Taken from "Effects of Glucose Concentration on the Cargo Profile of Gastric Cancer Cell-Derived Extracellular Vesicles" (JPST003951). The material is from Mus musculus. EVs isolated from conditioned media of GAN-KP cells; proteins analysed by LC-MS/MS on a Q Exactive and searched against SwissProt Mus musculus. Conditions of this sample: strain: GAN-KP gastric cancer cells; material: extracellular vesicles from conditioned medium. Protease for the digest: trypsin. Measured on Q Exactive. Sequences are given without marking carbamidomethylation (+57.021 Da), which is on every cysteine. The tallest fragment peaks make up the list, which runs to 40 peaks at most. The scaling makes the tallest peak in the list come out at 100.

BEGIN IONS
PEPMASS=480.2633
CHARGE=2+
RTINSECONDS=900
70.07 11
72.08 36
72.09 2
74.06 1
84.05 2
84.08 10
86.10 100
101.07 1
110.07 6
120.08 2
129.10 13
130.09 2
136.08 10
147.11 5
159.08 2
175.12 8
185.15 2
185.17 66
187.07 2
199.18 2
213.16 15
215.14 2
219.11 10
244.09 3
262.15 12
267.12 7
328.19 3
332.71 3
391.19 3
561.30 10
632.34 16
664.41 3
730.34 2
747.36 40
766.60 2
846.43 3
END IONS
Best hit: LVDAGIESR
Probability: 99%
Modifications: none
Mass error: +3.8 ppm
Share of listed intensity explained: 77%
Bonds covered: 7 of 8
Neutral mass: 958.512 Da
Order not fixed by the main ion series: G5-I6
Interpreted peaks:
72.08: Imm-V
84.05: Imm-E-H2O
86.10: Imm-L/I
159.08: internal-DA-CO
175.12: y(1)
185.17: a(2)
187.07: internal-DA
213.16: b(2)
244.09: internal-DAG
262.15: y(2)
328.19: b(3)
391.19: y(3)
561.30: y(5)
632.34: y(6)
730.34: y(7)-NH3
747.36: y(7)
846.43: y(8)